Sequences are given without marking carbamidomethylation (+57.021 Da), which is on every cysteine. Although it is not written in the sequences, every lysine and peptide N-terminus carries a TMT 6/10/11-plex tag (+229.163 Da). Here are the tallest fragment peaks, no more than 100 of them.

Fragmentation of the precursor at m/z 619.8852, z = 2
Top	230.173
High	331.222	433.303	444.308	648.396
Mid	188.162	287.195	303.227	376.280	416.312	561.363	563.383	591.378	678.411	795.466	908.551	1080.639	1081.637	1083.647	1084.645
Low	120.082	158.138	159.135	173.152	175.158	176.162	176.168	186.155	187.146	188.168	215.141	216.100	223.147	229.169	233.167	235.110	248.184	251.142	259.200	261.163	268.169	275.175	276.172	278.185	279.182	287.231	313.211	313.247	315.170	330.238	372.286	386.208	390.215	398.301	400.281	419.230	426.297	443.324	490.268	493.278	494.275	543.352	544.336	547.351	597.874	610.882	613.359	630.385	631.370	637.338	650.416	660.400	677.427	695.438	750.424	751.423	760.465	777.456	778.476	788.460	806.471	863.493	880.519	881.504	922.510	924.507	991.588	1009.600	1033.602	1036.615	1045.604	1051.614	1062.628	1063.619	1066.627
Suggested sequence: TLFSQGK (prob. 0.99)
Modifications: only the fixed ones | Monoisotopic mass: 1237.7436 Da | Precursor error: +9.9 ppm | Share of listed intensity explained: 68% | Backbone bonds with an ion: 6 of 6 | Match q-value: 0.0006 | Protein: Quinolinate synthase (nadA, B8FY93) | Position in protein: 164-170 | Taxon: Desulfitobacterium hafniense | Measured neutral mass: 1237.756 Da
Explained peaks: 230.173 -> intact tag | 331.222 -> b1 | 444.308 -> b2 | 648.396 -> y4 | 433.303 -> y2 | 591.378 -> b3 | 303.227 -> a1 | 795.466 -> y5 | 561.363 -> y3 | 416.312 -> a2 | 678.411 -> b4 | 908.551 -> y6 | 376.280 -> y1 | 563.383 -> a3 | 806.471 -> b5 | 544.336 -> y3-NH3 | 426.297 -> b2-H2O | 778.476 -> a5 | 650.416 -> a4 | 863.493 -> b6 | 660.400 -> b4-H2O | 788.460 -> b5-H2O | 610.882 -> parent-H2O 2+ | 233.167 -> int. LF-CO | 120.082 -> imm(F) | 630.385 -> y4-H2O | 261.163 -> int. LF | 216.100 -> int. SQ | 543.352 -> y3-H2O | 777.456 -> y5-H2O | 631.370 -> y4-NH3 | 235.110 -> int. FS

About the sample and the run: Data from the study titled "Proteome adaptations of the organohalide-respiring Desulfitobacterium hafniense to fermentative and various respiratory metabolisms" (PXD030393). The sample originates from Desulfitobacterium hafniense DCB-2. The sample: strain: DCB-2; material: cells; extract: OFF-Gel peptide fraction; fraction: 12. Proteins were cut into peptides with trypsin. Peptides were fragmented with HCD and the spectra were recorded on Orbitrap Fusion Lumos.